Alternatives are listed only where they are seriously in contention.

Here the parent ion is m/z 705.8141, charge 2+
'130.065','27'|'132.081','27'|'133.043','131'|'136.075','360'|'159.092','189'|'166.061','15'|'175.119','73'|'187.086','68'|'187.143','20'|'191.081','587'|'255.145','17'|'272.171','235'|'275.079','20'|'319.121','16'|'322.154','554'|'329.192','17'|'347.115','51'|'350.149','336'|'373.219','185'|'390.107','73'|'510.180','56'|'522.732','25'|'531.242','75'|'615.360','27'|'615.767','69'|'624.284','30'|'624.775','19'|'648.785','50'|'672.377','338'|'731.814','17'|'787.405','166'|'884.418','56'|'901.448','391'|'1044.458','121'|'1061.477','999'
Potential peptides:
  YWC[+57.0215]NDGK[+114.0429]TPR (99%)
Molecular formula: C60H87N19O19S
Monoisotopic mass: 1409.6146 Da
Error: -0.7 ppm
Share of listed intensity explained: 84%
Bond coverage: 9 of 9
Observed mass: 1409.614 Da
Assigned peaks:
1061.477 y8+
322.154 a2+
901.448 y7+
136.075 Imm-Y
672.377 y5+
350.149 b2+
272.171 y2+
159.092 Imm-W
373.219 y3+
787.405 y6+
133.043 Imm-C(cam)
1044.458 y8-NH3+
531.242 y8++
390.107 internal C[+57.0215]ND
175.119 y1+
615.767 y9-NH3++
884.418 y7-NH3+
510.180 b3+
347.115 internal WC[+57.0215]
624.284 y9++
615.360 y4+
522.732 y8-NH3++
275.079 internal C[+57.0215]N
255.145 y2-NH3+
319.121 internal WC[+57.0215]-CO

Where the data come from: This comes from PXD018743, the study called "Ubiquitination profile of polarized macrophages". Biological source: Mus musculus. Recorded for this sample: material: macrophages; treatment: vehicle (PBS); extract: K-ε-GG ubiquitin remnant peptide enrichment. For digestion, trypsin was used. Run on Q Exactive, fragmented with HCD.